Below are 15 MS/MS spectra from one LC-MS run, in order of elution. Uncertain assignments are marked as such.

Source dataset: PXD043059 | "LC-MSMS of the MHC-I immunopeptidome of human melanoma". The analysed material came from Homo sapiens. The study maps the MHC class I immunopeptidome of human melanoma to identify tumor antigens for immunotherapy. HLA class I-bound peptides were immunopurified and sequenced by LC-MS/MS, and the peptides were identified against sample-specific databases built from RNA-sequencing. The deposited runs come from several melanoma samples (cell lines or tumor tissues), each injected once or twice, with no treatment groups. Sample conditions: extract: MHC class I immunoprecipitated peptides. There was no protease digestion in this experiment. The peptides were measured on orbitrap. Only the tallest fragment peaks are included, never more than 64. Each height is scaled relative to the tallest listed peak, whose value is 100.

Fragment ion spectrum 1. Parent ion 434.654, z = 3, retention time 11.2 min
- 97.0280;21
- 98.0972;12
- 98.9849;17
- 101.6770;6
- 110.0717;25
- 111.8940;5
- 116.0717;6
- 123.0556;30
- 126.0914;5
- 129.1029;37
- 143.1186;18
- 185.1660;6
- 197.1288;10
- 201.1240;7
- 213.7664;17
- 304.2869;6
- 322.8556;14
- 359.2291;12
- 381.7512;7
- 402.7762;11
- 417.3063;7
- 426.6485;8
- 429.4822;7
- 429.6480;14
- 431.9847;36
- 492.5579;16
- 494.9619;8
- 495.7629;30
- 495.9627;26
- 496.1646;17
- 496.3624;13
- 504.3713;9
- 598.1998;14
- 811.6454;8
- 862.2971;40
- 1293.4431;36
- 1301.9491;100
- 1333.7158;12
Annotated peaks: none made
Ranking: unassigned
Precursor neutral mass: 1300.940 Da

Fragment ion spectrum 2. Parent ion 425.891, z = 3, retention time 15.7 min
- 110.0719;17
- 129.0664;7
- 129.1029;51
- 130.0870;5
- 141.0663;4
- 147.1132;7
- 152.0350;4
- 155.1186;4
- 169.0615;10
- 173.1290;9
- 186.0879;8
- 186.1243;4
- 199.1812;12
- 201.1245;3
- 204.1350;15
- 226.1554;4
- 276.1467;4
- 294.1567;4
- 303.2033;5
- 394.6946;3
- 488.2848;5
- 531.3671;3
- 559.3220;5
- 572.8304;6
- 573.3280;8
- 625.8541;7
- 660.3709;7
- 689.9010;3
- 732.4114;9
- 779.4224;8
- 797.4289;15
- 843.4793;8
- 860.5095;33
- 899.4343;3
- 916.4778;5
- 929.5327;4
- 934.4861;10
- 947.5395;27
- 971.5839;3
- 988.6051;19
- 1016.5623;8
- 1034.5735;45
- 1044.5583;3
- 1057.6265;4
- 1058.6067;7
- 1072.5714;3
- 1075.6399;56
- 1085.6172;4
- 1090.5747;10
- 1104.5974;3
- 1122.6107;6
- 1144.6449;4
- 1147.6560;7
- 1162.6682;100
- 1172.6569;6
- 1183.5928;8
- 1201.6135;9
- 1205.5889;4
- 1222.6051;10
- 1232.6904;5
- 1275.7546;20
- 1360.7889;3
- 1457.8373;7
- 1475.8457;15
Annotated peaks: {"147.1132": "y1", "204.1350": "y2", "303.2033": "y3", "488.2848": "y5", "559.3220": "y6", "660.3709": "y7", "797.4289": "y8", "934.4861": "y9", "1090.5747": "y11", "186.0879": "b2", "394.6946": "b8++", "129.1029": "y1-H2O", "130.0870": "y1-NH3", "186.1243": "y2-H2O", "779.4224": "y8-H2O", "916.4778": "y9-H2O", "1072.5714": "y11-H2O", "1201.6135": "y12-NH3", "169.0615": "b2-NH3", "294.1567": "internal-GVH", "110.0719": "imm. H"}
Ranking: {"GQGVHHTAGQVGK": 0.99}
Matched intensity: 29%
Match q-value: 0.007
Protein's organism: Homo sapiens
Precursor neutral mass: 1274.651 Da

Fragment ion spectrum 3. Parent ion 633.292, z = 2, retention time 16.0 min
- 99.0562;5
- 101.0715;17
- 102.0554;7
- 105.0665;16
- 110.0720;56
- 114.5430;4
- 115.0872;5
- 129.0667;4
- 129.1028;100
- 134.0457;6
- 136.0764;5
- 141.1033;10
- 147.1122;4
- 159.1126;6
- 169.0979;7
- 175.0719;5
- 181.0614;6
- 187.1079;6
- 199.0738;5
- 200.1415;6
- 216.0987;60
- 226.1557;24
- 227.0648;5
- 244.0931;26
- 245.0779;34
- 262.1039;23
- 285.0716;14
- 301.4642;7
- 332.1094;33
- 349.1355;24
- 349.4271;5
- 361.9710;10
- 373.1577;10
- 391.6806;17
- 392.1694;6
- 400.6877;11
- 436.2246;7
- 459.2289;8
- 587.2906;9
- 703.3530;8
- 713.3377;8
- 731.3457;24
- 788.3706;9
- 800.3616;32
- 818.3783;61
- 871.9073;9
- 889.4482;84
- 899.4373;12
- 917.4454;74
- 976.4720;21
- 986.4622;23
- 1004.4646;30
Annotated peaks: {"134.0457": "y1", "262.1039": "y2", "349.1355": "y3", "459.2289": "b4", "587.2906": "b5", "731.3457": "b7", "818.3783": "b8", "917.4454": "b9", "244.0931": "y2-H2O", "245.0779": "y2-NH3", "332.1094": "y3-NH3", "713.3377": "b7-H2O", "800.3616": "b8-H2O", "400.6877": "b8-H2O++", "899.4373": "b9-H2O", "986.4622": "b10-H2O", "703.3530": "a7", "889.4482": "a9", "159.1126": "internal-SV-CO", "169.0979": "internal-SV-H2O", "175.0719": "internal-SS", "187.1079": "internal-SV", "216.0987": "internal-SQ", "101.0715": "imm. Q"}
Ranking: {"TSRNQGSSVSQD": 0.99}
Matched intensity: 60%
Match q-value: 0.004
Protein's organism: Homo sapiens
Precursor neutral mass: 1264.569 Da

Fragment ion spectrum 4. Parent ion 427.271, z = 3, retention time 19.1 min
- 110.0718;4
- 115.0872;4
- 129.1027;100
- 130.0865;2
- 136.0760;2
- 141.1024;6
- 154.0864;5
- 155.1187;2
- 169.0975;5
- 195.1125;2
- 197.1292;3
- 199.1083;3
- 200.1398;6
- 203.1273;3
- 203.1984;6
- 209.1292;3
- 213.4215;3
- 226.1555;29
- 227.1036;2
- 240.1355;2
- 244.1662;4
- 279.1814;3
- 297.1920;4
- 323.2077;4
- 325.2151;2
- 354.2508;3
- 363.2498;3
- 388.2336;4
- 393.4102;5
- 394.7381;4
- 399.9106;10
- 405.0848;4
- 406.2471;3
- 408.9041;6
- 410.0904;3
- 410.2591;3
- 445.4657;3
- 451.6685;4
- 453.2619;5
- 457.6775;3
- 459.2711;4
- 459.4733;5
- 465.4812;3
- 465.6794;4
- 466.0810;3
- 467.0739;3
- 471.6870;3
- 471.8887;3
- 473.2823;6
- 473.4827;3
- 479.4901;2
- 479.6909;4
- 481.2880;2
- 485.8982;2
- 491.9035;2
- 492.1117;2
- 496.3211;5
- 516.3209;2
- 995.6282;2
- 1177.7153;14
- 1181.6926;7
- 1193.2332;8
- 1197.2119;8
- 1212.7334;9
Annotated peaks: none made
Ranking: no reliable match
Precursor neutral mass: 1278.791 Da

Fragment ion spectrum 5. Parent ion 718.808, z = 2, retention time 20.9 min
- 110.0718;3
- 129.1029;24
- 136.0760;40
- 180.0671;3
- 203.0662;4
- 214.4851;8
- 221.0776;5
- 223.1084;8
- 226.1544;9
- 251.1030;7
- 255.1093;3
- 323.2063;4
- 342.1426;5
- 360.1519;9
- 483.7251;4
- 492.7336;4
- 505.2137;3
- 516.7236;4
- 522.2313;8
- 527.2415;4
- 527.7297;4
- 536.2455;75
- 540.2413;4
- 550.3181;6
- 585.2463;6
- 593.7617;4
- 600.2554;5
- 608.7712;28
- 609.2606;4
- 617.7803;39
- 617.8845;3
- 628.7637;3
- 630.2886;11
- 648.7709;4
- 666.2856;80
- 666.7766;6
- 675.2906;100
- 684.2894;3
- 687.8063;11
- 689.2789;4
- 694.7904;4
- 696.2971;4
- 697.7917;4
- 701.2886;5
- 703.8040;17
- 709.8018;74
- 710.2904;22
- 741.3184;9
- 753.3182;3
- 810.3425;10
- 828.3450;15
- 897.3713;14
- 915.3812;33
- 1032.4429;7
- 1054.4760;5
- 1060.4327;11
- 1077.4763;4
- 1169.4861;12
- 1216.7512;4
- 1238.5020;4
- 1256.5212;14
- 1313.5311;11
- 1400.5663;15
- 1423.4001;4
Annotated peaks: {"221.0776": "y2", "540.2413": "y4", "684.2894": "y6", "741.3184": "y7", "828.3450": "y8", "915.3812": "y9", "536.2455": "y10++", "593.7617": "y11++", "251.1030": "b2", "522.2313": "b4", "609.2606": "b5", "696.2971": "b6", "753.3182": "b7", "810.3425": "b8", "897.3713": "b9", "1060.4327": "b10", "608.7712": "b11++", "666.2856": "b12++", "203.0662": "y2-H2O", "360.1519": "y3-NH3", "527.2415": "y10-H2O++", "527.7297": "y10-NH3++", "1169.4861": "y11-NH3", "585.2463": "y11-NH3++", "1256.5212": "y12-NH3", "628.7637": "y12-NH3++", "600.2554": "b11-NH3++", "223.1084": "a2", "1032.4429": "a10", "709.8018": "precursor-H2O++", "710.2904": "precursor-NH3++", "136.0760": "imm. Y"}
Ranking: {"YSDRSSGGSYRDS": 0.99}
Matched intensity: 61%
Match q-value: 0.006
Protein's organism: Homo sapiens
Precursor neutral mass: 1435.601 Da

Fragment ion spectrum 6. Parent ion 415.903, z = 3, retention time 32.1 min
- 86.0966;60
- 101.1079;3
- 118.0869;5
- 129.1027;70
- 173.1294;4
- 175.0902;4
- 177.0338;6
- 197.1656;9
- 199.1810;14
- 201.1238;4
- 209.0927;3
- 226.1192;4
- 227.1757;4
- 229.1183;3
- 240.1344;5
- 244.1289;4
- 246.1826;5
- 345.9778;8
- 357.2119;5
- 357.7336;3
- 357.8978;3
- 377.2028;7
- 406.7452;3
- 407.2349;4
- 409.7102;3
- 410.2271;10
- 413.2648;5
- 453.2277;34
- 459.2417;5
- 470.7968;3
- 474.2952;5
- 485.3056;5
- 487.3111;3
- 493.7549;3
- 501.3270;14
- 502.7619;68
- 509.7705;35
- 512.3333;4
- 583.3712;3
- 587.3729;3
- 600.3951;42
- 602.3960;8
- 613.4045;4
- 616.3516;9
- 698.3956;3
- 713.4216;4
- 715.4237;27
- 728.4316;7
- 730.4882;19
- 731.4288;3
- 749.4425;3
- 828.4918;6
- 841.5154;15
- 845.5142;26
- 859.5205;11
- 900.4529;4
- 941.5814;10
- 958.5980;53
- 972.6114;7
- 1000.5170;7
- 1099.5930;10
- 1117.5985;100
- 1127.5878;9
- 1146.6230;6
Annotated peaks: {"118.0869": "y1", "600.3951": "y5", "715.4237": "y6", "459.2417": "y8++", "502.7619": "y9++", "1117.5985": "y10", "413.2648": "y3-NH3", "512.3333": "y4-NH3", "583.3712": "y5-NH3", "698.3956": "y6-NH3", "900.4529": "y8-NH3", "493.7549": "y9-H2O++", "1099.5930": "y10-H2O", "101.1079": "a1", "410.2271": "precursor-NH3+++", "173.1294": "internal-LS-CO", "201.1238": "internal-LS", "86.0966": "imm. L/I"}
Ranking: {"KLSSDDAVRRV": 0.99}
Matched intensity: 43%
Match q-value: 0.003
Protein's organism: Homo sapiens
Precursor neutral mass: 1244.687 Da

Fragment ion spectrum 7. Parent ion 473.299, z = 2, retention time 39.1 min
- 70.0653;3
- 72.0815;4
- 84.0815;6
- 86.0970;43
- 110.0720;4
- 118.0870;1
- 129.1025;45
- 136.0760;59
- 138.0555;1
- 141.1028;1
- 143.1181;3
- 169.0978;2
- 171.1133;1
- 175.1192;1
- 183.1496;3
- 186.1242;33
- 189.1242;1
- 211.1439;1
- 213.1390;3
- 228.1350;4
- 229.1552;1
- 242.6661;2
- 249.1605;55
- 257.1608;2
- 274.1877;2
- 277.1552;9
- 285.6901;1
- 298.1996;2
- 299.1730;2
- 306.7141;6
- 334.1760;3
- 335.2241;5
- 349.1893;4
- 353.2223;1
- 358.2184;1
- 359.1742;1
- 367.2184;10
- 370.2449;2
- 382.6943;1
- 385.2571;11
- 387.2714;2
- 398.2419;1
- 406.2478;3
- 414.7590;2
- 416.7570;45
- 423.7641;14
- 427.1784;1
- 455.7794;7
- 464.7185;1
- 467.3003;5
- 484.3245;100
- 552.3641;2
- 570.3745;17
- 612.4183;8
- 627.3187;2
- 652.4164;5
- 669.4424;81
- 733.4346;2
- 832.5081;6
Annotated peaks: {"118.0870": "y1", "274.1877": "y2", "387.2714": "y3", "484.3245": "y4", "242.6661": "y4++", "612.4183": "y5", "306.7141": "y5++", "669.4424": "y6", "335.2241": "y6++", "832.5081": "y7", "416.7570": "y7++", "277.1552": "b2", "334.1760": "b3", "414.7590": "b7++", "257.1608": "y2-NH3", "370.2449": "y3-NH3", "467.3003": "y4-NH3", "298.1996": "y5-NH3++", "652.4164": "y6-NH3", "406.2478": "b7-NH3++", "249.1605": "a2", "183.1496": "internal-PI-CO", "186.1242": "internal-GK", "211.1439": "internal-PI", "349.1893": "internal-YGK", "70.0653": "imm. P", "72.0815": "imm. V", "84.0815": "imm. K-NH3", "86.0970": "imm. L/I", "136.0760": "imm. Y"}
Ranking: {"LYGKPIRV": 0.98}
Matched intensity: 77%
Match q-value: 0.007
Protein's organism: Homo sapiens
Precursor neutral mass: 944.583 Da

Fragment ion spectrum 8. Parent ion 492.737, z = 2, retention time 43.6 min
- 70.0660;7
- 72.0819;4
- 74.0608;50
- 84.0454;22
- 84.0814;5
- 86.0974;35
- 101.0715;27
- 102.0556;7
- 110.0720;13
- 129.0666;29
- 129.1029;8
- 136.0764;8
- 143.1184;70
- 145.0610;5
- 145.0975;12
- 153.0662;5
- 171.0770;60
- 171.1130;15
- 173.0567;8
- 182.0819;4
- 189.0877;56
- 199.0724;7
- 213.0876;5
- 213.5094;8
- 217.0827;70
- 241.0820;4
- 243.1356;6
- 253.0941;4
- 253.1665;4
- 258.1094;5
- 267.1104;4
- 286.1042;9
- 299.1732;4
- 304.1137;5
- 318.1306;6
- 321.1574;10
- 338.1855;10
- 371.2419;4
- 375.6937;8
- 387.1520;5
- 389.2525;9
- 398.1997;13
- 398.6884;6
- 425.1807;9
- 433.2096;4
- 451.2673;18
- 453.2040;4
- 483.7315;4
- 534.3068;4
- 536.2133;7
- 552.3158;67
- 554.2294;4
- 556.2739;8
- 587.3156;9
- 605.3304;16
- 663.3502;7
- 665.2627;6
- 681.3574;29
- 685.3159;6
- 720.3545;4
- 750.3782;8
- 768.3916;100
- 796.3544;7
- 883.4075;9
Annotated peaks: {"182.0819": "y1", "338.1855": "y2", "451.2673": "y3", "552.3158": "y4", "681.3574": "y5", "768.3916": "y6", "217.0827": "b2", "304.1137": "b3", "321.1574": "y2-NH3", "534.3068": "y4-H2O", "663.3502": "y5-H2O", "750.3782": "y6-H2O", "375.6937": "y6-H2O++", "433.2096": "y7-H2O++", "199.0724": "b2-H2O", "286.1042": "b3-H2O", "74.0608": "a1", "189.0877": "a2", "483.7315": "precursor-H2O++", "318.1306": "internal-SET", "371.2419": "internal-TLR", "84.0454": "imm. E-H2O", "86.0974": "imm. L/I", "102.0556": "imm. E", "136.0764": "imm. Y"}
Ranking: {"TDSETLRY": 0.99}
Matched intensity: 56%
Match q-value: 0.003
Protein's organism: Homo sapiens
Precursor neutral mass: 983.459 Da

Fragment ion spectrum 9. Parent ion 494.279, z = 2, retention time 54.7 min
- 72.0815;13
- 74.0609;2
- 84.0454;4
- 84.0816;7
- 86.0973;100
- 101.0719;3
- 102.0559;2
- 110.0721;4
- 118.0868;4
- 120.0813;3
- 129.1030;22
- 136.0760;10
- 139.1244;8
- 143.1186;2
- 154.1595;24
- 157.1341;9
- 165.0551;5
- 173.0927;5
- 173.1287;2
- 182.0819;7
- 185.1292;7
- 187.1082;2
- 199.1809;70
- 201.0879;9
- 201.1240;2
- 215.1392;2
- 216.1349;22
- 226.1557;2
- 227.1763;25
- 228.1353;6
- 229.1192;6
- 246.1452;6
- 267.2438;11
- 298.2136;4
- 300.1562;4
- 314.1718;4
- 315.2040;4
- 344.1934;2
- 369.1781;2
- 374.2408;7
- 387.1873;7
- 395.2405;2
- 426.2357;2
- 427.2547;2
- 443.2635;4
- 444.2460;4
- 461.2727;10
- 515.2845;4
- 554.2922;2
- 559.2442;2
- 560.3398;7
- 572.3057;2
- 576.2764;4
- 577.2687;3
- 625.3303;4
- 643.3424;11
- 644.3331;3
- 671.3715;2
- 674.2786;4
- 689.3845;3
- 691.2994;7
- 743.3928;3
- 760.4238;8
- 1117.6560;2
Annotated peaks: {"246.1452": "y2", "216.1349": "b2", "344.1934": "b3", "572.3057": "b5", "643.3424": "b6", "228.1353": "y2-H2O", "229.1192": "y2-NH3", "554.2922": "b5-H2O", "625.3303": "b6-H2O", "300.1562": "internal-LDA", "72.0815": "imm. V", "84.0454": "imm. Q-NH3", "84.0816": "imm. K-NH3", "86.0973": "imm. L/I", "101.0719": "imm. Q"}
Ranking: {"KSQLDAVNL": 0.90}
Matched intensity: 36%
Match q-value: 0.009
Protein's organism: Homo sapiens
Precursor neutral mass: 986.543 Da

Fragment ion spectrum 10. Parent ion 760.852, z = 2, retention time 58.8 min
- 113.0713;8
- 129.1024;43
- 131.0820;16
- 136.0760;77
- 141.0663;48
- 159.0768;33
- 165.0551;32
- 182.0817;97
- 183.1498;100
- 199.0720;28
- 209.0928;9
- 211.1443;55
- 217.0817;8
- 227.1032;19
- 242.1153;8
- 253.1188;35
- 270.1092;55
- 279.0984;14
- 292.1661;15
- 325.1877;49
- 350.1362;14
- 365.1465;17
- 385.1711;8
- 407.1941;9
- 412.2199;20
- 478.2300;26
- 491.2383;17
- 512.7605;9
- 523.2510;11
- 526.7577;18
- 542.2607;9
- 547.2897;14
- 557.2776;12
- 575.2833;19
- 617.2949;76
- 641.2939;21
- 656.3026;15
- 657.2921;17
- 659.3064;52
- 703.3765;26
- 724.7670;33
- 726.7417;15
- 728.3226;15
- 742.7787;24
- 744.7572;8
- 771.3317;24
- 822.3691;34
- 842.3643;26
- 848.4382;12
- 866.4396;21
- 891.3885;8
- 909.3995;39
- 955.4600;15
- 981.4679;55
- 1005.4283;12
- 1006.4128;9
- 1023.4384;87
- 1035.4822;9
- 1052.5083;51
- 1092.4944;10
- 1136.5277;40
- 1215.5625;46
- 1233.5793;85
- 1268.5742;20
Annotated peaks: {"182.0817": "y1", "253.1188": "y2", "659.3064": "y5", "822.3691": "y6", "909.3995": "y7", "1023.4384": "y8", "1136.5277": "y9", "1233.5793": "y10", "617.2949": "y10++", "159.0768": "b2", "385.1711": "b4", "1268.5742": "b11", "350.1362": "y3-H2O", "641.2939": "y5-H2O", "891.3885": "y7-H2O", "1005.4283": "y8-H2O", "1006.4128": "y8-NH3", "1215.5625": "y10-H2O", "141.0663": "b2-H2O", "270.1092": "b3-H2O", "131.0820": "a2", "183.1498": "internal-PL-CO", "199.0720": "internal-SE-H2O", "209.0928": "internal-EP-H2O", "211.1443": "internal-PL", "217.0817": "internal-SE", "227.1032": "internal-EP", "279.0984": "internal-YD", "292.1661": "internal-YK", "325.1877": "internal-PLN", "365.1465": "internal-NSY", "407.1941": "internal-KYD", "412.2199": "internal-PLNS", "478.2300": "internal-LNSY", "542.2607": "internal-SYKY", "575.2833": "internal-PLNSY", "703.3765": "internal-PLNSYK", "136.0760": "imm. Y"}
Ranking: {"ASEPLNSYKYDAY": 0.99}
Matched intensity: 72%
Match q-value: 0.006
Protein's organism: Homo sapiens
Precursor neutral mass: 1519.689 Da

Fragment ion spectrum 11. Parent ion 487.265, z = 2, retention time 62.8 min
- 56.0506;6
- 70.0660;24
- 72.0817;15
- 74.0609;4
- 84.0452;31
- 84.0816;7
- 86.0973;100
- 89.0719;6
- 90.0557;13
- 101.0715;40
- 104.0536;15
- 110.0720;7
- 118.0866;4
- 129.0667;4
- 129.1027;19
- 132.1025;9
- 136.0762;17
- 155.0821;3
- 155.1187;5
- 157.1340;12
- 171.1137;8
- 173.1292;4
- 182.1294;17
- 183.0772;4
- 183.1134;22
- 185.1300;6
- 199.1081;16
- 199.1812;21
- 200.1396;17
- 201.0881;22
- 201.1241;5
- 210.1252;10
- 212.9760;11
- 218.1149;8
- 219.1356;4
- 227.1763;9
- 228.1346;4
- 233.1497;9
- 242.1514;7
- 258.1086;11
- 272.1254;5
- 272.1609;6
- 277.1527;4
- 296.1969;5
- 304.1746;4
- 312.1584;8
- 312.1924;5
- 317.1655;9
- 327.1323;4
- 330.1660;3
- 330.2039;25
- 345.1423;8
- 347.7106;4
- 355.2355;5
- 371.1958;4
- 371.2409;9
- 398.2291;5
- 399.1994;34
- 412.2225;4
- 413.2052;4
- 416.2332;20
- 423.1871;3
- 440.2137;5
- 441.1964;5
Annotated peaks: none made
Ranking: no peptide assigned
Precursor neutral mass: 972.515 Da

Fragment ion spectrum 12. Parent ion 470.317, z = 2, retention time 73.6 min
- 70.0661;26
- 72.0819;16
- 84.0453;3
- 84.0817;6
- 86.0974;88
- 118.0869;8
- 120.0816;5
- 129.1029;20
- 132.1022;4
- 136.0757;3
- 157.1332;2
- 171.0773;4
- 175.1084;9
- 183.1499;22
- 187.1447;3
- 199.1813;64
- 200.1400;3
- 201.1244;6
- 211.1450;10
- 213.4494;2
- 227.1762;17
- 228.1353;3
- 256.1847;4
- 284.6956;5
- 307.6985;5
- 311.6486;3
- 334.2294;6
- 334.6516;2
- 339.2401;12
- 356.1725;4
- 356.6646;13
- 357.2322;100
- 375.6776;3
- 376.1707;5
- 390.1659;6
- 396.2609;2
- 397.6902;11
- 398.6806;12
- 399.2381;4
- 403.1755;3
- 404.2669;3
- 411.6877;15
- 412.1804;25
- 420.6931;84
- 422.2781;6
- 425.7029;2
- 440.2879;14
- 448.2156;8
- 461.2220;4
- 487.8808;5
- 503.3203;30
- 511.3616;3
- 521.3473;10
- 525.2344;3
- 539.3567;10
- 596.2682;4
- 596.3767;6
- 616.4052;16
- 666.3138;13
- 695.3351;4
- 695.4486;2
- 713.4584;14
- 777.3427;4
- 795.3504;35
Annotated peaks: {"118.0869": "y1", "175.1084": "y2", "503.3203": "y5", "616.4052": "y6", "713.4584": "y7", "357.2322": "y7++", "227.1762": "b2", "695.4486": "y7-H2O", "199.1813": "a2", "183.1499": "internal-LP-CO", "201.1244": "internal-TV", "211.1450": "internal-LP", "339.2401": "internal-PIK", "440.2879": "internal-PIKT", "539.3567": "internal-PIKTV", "596.3767": "internal-PIKTVG", "70.0661": "imm. P", "72.0819": "imm. V", "84.0817": "imm. K-NH3", "86.0974": "imm. L/I"}
Ranking: {"LLPIKTVGV": 0.90}
Matched intensity: 56%
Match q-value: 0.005
Protein's organism: Homo sapiens
Precursor neutral mass: 938.619 Da

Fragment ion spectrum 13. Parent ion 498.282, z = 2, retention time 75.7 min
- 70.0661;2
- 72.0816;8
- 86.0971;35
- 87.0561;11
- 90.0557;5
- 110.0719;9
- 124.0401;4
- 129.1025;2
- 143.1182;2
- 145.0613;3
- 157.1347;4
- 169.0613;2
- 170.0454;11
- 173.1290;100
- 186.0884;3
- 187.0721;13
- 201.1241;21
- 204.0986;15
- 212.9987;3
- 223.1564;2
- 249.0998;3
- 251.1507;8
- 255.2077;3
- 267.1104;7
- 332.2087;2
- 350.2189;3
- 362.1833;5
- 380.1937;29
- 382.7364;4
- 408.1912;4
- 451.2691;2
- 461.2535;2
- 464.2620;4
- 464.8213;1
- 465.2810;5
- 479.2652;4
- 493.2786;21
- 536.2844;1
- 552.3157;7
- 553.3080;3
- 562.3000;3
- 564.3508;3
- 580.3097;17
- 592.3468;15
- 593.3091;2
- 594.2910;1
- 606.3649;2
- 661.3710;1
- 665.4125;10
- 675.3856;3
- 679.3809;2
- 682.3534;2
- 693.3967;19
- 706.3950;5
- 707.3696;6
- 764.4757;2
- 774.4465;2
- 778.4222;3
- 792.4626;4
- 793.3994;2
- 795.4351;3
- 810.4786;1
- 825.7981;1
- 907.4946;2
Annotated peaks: none made
Ranking: no peptide assigned
Precursor neutral mass: 994.549 Da

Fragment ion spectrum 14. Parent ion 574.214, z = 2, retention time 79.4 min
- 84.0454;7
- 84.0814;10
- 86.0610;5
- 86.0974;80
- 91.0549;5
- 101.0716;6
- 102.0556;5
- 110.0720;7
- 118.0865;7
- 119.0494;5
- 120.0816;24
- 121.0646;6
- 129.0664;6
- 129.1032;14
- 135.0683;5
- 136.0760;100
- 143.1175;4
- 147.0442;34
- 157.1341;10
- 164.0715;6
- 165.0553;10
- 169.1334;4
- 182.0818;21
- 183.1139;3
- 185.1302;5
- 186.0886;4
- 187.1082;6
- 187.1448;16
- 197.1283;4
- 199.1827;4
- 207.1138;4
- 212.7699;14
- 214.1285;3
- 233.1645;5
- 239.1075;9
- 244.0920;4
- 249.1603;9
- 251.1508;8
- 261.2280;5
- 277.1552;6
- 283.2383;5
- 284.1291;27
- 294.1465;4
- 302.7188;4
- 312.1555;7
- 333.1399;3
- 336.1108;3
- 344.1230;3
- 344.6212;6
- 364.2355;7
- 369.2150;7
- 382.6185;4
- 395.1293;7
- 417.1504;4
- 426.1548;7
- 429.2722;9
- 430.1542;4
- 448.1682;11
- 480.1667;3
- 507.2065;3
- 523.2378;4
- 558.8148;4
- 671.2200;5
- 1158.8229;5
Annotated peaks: none made
Ranking: none found
Precursor neutral mass: 1146.413 Da

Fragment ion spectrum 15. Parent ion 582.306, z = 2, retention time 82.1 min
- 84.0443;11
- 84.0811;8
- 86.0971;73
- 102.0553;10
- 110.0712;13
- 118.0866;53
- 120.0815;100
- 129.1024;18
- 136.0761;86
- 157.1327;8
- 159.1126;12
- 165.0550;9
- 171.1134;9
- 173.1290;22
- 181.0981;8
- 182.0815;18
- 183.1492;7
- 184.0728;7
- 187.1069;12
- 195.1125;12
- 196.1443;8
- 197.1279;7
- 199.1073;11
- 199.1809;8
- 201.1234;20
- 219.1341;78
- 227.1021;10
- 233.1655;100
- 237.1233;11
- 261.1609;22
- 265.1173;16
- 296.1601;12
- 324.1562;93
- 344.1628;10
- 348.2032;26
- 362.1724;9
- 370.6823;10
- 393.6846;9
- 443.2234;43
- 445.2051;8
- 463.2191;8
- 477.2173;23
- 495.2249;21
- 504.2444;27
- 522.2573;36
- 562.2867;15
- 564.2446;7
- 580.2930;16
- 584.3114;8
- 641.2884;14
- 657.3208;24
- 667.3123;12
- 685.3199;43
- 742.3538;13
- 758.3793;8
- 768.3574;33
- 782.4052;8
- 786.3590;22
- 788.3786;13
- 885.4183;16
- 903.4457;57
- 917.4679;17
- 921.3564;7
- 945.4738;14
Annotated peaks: {"118.0866": "y1", "219.1341": "y2", "580.2930": "y5", "903.4457": "y8", "261.1609": "b2", "584.3114": "b5", "782.4052": "b7", "945.4738": "b8", "201.1234": "y2-H2O", "562.2867": "y5-H2O", "788.3786": "y7-H2O", "233.1655": "a2", "171.1134": "internal-PT-CO", "181.0981": "internal-PT-H2O", "195.1125": "internal-PP", "199.1073": "internal-PT", "227.1021": "internal-PE", "237.1233": "internal-TY-CO", "265.1173": "internal-TY", "324.1562": "internal-PPE", "344.1628": "internal-PTY-H2O", "362.1724": "internal-PTY", "463.2191": "internal-PTYT", "522.2573": "internal-PPEPT", "685.3199": "internal-PPEPTY", "84.0443": "imm. E-H2O", "86.0971": "imm. L/I", "102.0553": "imm. E", "120.0815": "imm. F", "136.0761": "imm. Y"}
Ranking: {"FLPPEPTYTV": 0.85, "something unlisted": 0.15}
Matched intensity: 65%
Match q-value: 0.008
Protein's organism: Homo sapiens
Precursor neutral mass: 1162.597 Da